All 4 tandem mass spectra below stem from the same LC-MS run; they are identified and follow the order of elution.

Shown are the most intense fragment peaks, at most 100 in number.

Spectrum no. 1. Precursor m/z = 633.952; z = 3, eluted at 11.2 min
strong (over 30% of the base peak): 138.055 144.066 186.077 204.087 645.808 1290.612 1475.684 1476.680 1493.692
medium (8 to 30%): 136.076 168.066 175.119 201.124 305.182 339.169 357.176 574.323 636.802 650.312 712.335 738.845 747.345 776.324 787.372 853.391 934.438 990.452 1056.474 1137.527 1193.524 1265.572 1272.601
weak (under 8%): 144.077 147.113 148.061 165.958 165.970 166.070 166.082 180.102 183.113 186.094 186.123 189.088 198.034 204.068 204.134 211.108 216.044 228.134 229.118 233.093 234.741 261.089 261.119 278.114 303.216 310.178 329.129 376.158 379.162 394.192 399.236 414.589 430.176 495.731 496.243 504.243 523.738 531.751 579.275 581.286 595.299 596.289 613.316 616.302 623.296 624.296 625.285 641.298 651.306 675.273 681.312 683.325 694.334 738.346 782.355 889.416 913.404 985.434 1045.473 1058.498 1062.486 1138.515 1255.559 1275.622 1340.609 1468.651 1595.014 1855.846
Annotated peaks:
| m/z | ion |
|---|---|
| 175.119 | y1 +R |
| 579.275 | y5 |
| 650.312 | y6 +A |
| 787.372 | y7 +H |
| 394.192 | y7 2+ |
| 934.438 | y8 +F |
| 1062.486 | y9 +Q |
| 531.751 | y9 2+ |
| 581.286 | y10 2+ +V |
| 229.118 | b2 +EV |
| 357.176 | b3 +Q |
| 504.243 | b4 +F |
| 641.298 | b5 +H |
| 712.335 | b6 +A |
| 1045.473 | y9-NH3 |
| 211.108 | b2-H2O |
| 339.169 | b3-H2O |
| 623.296 | b5-H2O |
| 694.334 | b6-H2O |
| 201.124 | a2 |
| 138.055 | HexNAc fragment |
| 144.066 | HexNAc fragment |
| 168.066 | HexNAc-2H2O |
| 186.077 | HexNAc-H2O |
| 204.087 | HexNAc |
| 645.808 | Y0 2+ |
| 747.345 | Y1 2+ |
| 1290.612 | Y0 |
| 1493.692 | Y1 |
| 189.088 | int. TS |
| 228.134 | int. VQ |
Shortlist:
  EVQFHATSSER, carrying O-linked sugar of composition HexNAc3 (+609.238 Da) at an undetermined site	90%

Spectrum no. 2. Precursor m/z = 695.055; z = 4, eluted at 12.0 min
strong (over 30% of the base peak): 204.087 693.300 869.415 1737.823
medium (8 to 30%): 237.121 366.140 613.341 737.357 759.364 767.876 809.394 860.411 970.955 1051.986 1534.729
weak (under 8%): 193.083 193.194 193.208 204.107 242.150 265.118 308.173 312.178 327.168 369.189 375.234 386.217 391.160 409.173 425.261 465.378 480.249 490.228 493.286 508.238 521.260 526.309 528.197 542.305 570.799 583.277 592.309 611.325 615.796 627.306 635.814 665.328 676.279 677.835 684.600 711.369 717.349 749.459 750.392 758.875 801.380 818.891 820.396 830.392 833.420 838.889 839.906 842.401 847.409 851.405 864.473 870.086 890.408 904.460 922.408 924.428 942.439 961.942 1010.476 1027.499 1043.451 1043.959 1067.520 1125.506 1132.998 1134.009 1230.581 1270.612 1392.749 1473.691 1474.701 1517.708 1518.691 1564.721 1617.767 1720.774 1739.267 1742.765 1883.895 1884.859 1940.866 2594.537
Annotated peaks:
| m/z | ion |
|---|---|
| 312.178 | y2 +HR |
| 425.261 | y3 +I |
| 526.309 | y4 +T |
| 613.341 | y5 +S |
| 750.392 | y6 +H |
| 1027.499 | y8 +YN |
| 592.309 | y10 2+ +GV |
| 1270.612 | y11 +S |
| 635.814 | y11 2+ |
| 717.349 | y12 2+ +Y |
| 265.118 | b2 +TY |
| 409.173 | b4 +SG |
| 508.238 | b5 +V |
| 922.408 | b8 +YNH |
| 847.409 | y7-NH3 |
| 1010.476 | y8-NH3 |
| 627.306 | y11-NH3 2+ |
| 391.160 | b4-H2O |
| 490.228 | b5-H2O |
| 237.121 | a2 |
| 204.087 | HexNAc |
| 366.140 | HexHexNAc |
| 528.197 | Hex2HexNAc |
| 767.876 | Y0 2+ |
| 869.415 | Y1 2+ |
| 942.439 | Y1+Fuc 2+ |
| 970.955 | Y2 2+ |
| 1051.986 | Y3 2+ |
| 1132.998 | Y4 2+ |
| 1534.729 | Y0 |
| 1737.823 | Y1 |
| 1883.895 | Y1+Fuc |
| 1940.866 | Y2 |
Shortlist:
  TYSGVYN[Glycan:HexNAc3Hex3Fuc1]HSTIHR picked at isotope +1	90%
PTMs: an N-glycan of composition HexNAc3Hex3Fuc1 on N7
Chemical formula: C115H178N24O55
Monoisotopic mass: 2775.1869 Da
Backbone bonds with an ion: 10 of 12

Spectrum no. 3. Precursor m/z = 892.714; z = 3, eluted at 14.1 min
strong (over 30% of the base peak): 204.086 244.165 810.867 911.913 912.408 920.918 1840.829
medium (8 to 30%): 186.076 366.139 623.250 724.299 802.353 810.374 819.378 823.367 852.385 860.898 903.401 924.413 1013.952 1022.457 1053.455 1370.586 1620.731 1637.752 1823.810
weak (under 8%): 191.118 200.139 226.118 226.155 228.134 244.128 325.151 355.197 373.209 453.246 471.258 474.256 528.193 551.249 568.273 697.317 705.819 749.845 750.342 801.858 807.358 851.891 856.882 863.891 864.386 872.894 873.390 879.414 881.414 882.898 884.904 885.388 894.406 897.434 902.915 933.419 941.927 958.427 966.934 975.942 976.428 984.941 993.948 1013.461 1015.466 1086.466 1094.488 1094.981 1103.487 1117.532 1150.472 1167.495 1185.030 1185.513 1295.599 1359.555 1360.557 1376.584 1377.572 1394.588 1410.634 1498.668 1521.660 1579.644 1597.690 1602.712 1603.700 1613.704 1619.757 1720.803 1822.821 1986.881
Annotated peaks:
| m/z | ion |
|---|---|
| 244.165 | y2 +PK |
| 373.209 | y3 +E |
| 474.256 | y4 +T |
| 623.250 | y5 +C[+45.9877] |
| 724.299 | y6 +T |
| 823.367 | y7 +V |
| 924.413 | y8 +T |
| 1053.455 | y9 +E |
| 1167.495 | y10 +N |
| 1295.599 | y11 +K |
| 1410.634 | y12 +D |
| 705.819 | y12 2+ |
| 228.134 | b2 +QV |
| 471.258 | b4 +DK |
| 1394.588 | b12 |
| 226.155 | y2-H2O |
| 355.197 | y3-H2O |
| 1150.472 | y10-NH3 |
| 325.151 | b3-H2O |
| 453.246 | b4-H2O |
| 568.273 | b5-NH3 |
| 697.317 | b6-NH3 |
| 897.434 | b8-NH3 |
| 1376.584 | b12-H2O |
| 1377.572 | b12-NH3 |
| 200.139 | a2 |
| 186.076 | HexNAc-H2O |
| 204.086 | HexNAc |
| 366.139 | HexHexNAc |
| 528.193 | Hex2HexNAc |
| 819.378 | Y0 2+ |
| 920.918 | Y1 2+ |
| 993.948 | Y1+Fuc 2+ |
| 1022.457 | Y2 2+ |
| 1103.487 | Y3 2+ |
| 1637.752 | Y0 |
| 1840.829 | Y1 |
| 1986.881 | Y1+Fuc |
| 244.128 | int. DK |
Shortlist:
  QVDKN[+1038.3751]ETVTC[+45.9877]TEPK	90%
Protein match: Hemolectin (Hml, Q9U5D0)

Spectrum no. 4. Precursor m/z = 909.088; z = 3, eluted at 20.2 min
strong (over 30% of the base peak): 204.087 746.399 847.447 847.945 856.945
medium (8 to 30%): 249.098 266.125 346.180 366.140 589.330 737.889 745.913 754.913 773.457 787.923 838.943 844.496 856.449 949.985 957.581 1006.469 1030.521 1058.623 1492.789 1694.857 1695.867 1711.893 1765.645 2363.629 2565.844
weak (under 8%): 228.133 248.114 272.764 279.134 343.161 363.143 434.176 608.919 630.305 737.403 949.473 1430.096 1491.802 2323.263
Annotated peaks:
| m/z | ion |
|---|---|
| 589.330 | y5 |
| 773.457 | y7 +AL |
| 844.496 | y8 +A |
| 957.581 | y9 +I |
| 1058.623 | y10 +T |
| 266.125 | b2 +QH |
| 248.114 | b2-H2O |
| 249.098 | b2-NH3 |
| 363.143 | b3-NH3 |
| 434.176 | b4-NH3 |
| 204.087 | HexNAc |
| 366.140 | HexHexNAc |
| 754.913 | Y0 2+ |
| 856.449 | Y1 2+ |
| 1711.893 | Y1 |
| 856.945 | Y1 2+ iso1 |
Shortlist:
  QHN[Glycan:HexNAc2Hex5]ATIAALQNSIK	90%
PTMs: an N-glycan of composition HexNAc2Hex5 on N3
Chemical formula: C110H185N23O56
Monoisotopic mass: 2724.2336 Da
Backbone bonds with an ion: 6 of 13
Protein match: Tiggrin (Tig, Q9VMD9)

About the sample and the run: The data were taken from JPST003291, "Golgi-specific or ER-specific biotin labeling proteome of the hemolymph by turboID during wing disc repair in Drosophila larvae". Sampled organism(s): Drosophila melanogaster. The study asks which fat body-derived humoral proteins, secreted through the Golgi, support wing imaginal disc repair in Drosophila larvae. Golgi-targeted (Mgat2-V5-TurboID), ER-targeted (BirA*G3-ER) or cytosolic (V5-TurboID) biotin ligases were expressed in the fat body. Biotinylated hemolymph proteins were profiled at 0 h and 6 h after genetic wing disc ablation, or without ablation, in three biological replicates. Recorded for this sample: material: larval hemolymph; genotype: fat body Mgat2-V5-TurboID (Golgi-targeted); treatment: wing disc ablation. Proteins were cut into peptides with trypsin. Measured on Q Exactive (HCD).